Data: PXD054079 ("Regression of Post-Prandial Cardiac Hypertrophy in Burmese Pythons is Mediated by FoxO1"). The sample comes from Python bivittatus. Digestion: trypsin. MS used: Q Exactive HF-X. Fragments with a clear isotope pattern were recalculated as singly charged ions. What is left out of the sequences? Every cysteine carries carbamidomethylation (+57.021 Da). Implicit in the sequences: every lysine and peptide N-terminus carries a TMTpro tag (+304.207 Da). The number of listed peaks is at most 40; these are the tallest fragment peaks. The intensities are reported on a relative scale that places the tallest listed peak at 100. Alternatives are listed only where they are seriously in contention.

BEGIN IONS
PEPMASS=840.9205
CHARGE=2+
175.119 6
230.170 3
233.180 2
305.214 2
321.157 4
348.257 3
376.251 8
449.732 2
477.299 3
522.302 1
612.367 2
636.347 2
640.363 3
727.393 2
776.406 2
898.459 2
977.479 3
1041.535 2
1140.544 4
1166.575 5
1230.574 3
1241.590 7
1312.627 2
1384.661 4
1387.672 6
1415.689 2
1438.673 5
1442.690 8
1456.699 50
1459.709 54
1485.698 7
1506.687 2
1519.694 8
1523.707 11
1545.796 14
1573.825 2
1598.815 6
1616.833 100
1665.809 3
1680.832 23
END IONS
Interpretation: ATYSNGM[Oxidation]NAIYR, 90%
PTMs: oxidation on M7
Formula: C66[13C]7H114N18[15N]2O23S
Mass error: +0.1 ppm
Explained intensity: 22%
Bond coverage: 9 of 11
Source protein: Laminin subunit alpha-2 (LAMA2, A0A9F5ICV6)
Order not shown by the fragments: N5-G6, I10-Y11
Annotated peaks: 175.119: y1, 522.302: y4, 636.347: y5, 376.251: b1, 477.299: b2, 640.363: b3, 727.393: b4, 898.459: b6, 1230.574: b9, 321.157: y2-NH3, 776.406: y7-CH4SO, 977.479: y9-CH4SO, 1140.544: y10-CH4SO, 1241.590: y11-CH4SO, 1166.575: b9-CH4SO, 348.257: a1, 612.367: a3, 1680.832: p, 305.214: tag ion